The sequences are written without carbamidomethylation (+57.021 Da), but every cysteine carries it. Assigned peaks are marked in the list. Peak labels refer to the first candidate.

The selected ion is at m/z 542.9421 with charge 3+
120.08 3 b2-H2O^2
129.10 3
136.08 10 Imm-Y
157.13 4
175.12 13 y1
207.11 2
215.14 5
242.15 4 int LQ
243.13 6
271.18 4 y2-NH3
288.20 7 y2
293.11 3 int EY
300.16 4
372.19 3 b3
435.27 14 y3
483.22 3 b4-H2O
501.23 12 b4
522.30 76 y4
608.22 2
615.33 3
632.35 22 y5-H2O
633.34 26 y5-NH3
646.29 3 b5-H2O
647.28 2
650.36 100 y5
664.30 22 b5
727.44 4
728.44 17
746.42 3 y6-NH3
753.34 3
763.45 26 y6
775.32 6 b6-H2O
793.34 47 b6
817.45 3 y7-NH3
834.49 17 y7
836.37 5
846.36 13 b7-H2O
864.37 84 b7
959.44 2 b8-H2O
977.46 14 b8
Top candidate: KQDEYEALQSFLR
Confidence: 0.99
Mass error: -0.3 ppm
Matched intensity: 90%
Backbone bonds with an ion: 10 of 12
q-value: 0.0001
Source protein: Facilitated trehalose transporter Tret1-like (LOC113498440, A0A7E5W0V0)
Protein positions: 30-42
Protein's organism: Trichoplusia ni
Measured neutral mass: 1625.804 Da
Residues the ladder does not order: K1-D3

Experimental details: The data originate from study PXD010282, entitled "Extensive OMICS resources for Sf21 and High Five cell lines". The study's record names Spodoptera frugiperda and Trichoplusia ni. Experimental condition: strain: High Five; material: cells; extract: tryptic peptides, high pH reversed-phase prefractionated; method: MaxQuant Andromeda peak list, HCD FTMS. Proteins were cut into peptides with trypsin. Fragment m/z values are singly charged equivalents where a charge could be assigned, and as recorded otherwise.